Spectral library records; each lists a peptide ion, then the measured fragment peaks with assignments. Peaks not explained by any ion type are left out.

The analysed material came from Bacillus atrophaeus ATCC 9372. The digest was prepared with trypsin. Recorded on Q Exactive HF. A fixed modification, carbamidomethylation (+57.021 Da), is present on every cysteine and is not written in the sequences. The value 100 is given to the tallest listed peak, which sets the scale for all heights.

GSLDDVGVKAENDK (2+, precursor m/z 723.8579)
129.102 | 24 y_1-H2O+
130.087 | 14 y_1-NH3+
147.112 | 21 y_1+
229.116 | 14 internal LD
240.133 | 16 b_3-H2O+
262.139 | 19 y_2+
344.144 | 20 internal LDD
373.167 | 12 b_4+
376.182 | 15 y_3+
470.187 | 20 b_5-H2O+
480.261 | 16 y_9++
488.198 | 22 b_5+
537.772 | 15 y_10++
538.278 | 15 y_10++ 13C
576.264 | 58 y_5+
651.829 | 33 y_12++
704.355 | 41 y_6+
803.422 | 12 y_7+
860.446 | 100 y_8+
959.508 | 26 y_9+
1074.521 | 16 y_10+
1189.556 | 17 y_11+
Match confidence: 99%

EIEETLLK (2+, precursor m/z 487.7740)
74.061 | 7 Imm-T
84.045 | 24 Imm-E-H2O
84.081 | 29 Imm-K-NH3
86.097 | 100 Imm-L/I
102.055 | 28 a_1+
129.102 | 37 y_1-H2O+
130.086 | 17 y_1-NH3+
147.113 | 34 y_1+
215.139 | 45 a_2+
225.123 | 14 b_2-H2O+
242.185 | 5 y_2-H2O+
243.135 | 6 b_2+
260.197 | 26 y_2+
354.163 | 7 b_3-H2O+
373.277 | 9 y_3+
474.328 | 21 y_4+
585.364 | 6 y_5-H2O+
603.368 | 17 y_5+
714.408 | 12 y_6-H2O+
732.412 | 35 y_6+
Match confidence: 99%

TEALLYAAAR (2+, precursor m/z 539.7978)
84.045 | 11 Imm-E-H2O
86.097 | 100 Imm-L/I
102.055 | 8 Imm-E
136.075 | 18 Imm-Y
175.118 | 19 y_1+
203.102 | 10 a_2+
231.096 | 19 b_2+
302.140 | 12 b_3+
388.228 | 10 y_4+
551.288 | 17 y_5+
664.369 | 16 y_6+
848.500 | 14 y_8+
Match confidence: 99%